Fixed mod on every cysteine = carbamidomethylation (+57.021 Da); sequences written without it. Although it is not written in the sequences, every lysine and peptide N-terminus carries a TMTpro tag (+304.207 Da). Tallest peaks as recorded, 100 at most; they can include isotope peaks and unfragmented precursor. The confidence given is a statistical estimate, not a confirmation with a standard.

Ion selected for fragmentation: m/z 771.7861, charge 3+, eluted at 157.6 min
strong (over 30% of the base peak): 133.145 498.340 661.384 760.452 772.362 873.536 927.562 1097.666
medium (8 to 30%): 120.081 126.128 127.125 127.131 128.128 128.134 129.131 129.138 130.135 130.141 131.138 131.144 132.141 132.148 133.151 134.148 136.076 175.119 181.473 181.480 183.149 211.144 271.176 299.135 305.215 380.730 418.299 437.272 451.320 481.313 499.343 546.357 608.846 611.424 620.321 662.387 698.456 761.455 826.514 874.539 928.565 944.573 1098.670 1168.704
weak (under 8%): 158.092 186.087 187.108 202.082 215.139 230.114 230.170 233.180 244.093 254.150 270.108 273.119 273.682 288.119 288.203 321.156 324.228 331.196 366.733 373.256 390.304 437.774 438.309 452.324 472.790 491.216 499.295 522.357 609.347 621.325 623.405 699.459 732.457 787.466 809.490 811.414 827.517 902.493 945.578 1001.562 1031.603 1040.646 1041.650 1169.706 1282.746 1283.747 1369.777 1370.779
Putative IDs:
1. LQDVLASNAGLTQSIPILR (almost certain)
Mods: only the fixed ones
Calculated monoisotopic mass: 2312.3388 Da
Precursor mass error: -1.0 ppm
Explained intensity: 77%
Cleavages seen: 17 of 18
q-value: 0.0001
Protein: Protein PRRC2B (Prrc2b, Q7TPM1)
Protein's organism: Mus musculus
Interpreted peaks: y_1 175.12 | y_2 288.20 | y_4 498.34 | y_5 611.42 | y_6 698.46 | y_7 826.51 | y_8 927.56 | y_9 1040.65 | y_10 1097.67 | y_11 1168.70 | y_12 1282.75 | y_13 1369.78 | b_1 418.30 | b_2 546.36 | b_3 661.38 | b_4 760.45 | b_5 873.54 | b_6 944.57 | b_7 1031.60 | y_1-NH3 158.09 | y_2-NH3 271.18 | y_4-NH3 481.31 | y_7-NH3 809.49 | a_1 390.30 | a_4 732.46 | int. IP-CO 183.15 | int. NA 186.09 | int. SN 202.08 | int. IP 211.14 | int. LT 215.14 | int. TQ 230.11 | int. QD 244.09 | int. ASN 273.12 | int. IPI 324.23 | intact tag 305.22 | reporter 126.13 | reporter 127.13 | reporter 127.13 | reporter 128.13 | reporter 128.13 | reporter 129.13 | reporter 129.14 | reporter 130.14 | reporter 130.14 | reporter 131.14 | reporter 131.14 | reporter 132.14 | reporter 132.15 | reporter 133.15 | reporter 133.15 | reporter 134.15 | y_4 isotope 499.34 | b_3 isotope 662.39 | y_6 isotope 699.46 | b_4 isotope 761.46 | y_7 isotope 827.52 | b_5 isotope 874.54 | y_8 isotope 928.57 | b_6 isotope 945.58 | y_9 isotope 1041.65 | y_10 isotope 1098.67 | y_11 isotope 1169.71 | y_12 isotope 1283.75 | y_13 isotope 1370.78

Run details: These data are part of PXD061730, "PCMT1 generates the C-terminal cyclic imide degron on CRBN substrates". Species listed for the study: Homo sapiens and Mus musculus. Sample conditions: run type: fraction series; material: hippocampus; tmt channels: wild type and Crbn knockout mice (4 each); fraction: 7. The digesting enzyme was trypsin. Measured on Orbitrap Eclipse (HCD).